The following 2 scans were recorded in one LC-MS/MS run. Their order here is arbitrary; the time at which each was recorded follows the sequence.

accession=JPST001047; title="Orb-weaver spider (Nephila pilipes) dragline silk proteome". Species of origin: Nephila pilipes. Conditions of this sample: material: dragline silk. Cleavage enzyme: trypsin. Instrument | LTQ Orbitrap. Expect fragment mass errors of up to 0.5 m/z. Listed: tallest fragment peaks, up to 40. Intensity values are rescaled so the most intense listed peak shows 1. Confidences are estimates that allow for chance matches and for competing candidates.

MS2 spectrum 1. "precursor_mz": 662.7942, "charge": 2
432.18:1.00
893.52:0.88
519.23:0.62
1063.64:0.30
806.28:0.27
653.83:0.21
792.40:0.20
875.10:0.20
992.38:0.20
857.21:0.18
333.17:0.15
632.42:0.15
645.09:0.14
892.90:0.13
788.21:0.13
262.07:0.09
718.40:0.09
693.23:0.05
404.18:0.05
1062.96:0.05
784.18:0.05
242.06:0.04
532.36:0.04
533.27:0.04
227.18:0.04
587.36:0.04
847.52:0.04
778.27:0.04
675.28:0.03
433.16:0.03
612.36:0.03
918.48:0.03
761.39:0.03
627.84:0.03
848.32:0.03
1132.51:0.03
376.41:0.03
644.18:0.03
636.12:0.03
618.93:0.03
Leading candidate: TC(+57.02)AVTC(+57.02)LSPC(+57.02)R (confidence 0.99)
Assignments:
y4 519.23
y5 632.42
y6 792.40
y7 893.52
y8 992.38
y9 1063.64
y9 2+ 532.36
y10 2+ 612.36
b2 262.07
b3 333.17
b6 693.23
b7 806.28
b6-H2O 675.28
b7-H2O 788.21
b10-H2O 1132.51
a4 404.18
a7 778.27
y3 or b4 432.18
precursor-H2O 2+ 653.83
Retention time: 38.9 min

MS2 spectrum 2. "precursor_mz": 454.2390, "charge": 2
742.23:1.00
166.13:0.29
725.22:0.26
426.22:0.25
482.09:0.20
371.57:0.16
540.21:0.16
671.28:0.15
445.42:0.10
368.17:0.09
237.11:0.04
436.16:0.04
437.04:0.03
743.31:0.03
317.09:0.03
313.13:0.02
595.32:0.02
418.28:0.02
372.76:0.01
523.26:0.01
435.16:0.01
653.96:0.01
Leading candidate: LQALNMAF (confidence 0.99)
Assignments:
y1 166.13
y2 237.11
y3 368.17
y4 482.09
b3 313.13
b4 426.22
b5 540.21
b6 671.28
b7 742.23
b5-NH3 523.26
b7-NH3 725.22
precursor-H2O 2+ 445.42
b7 M+1 743.31
Retention time: 71.9 min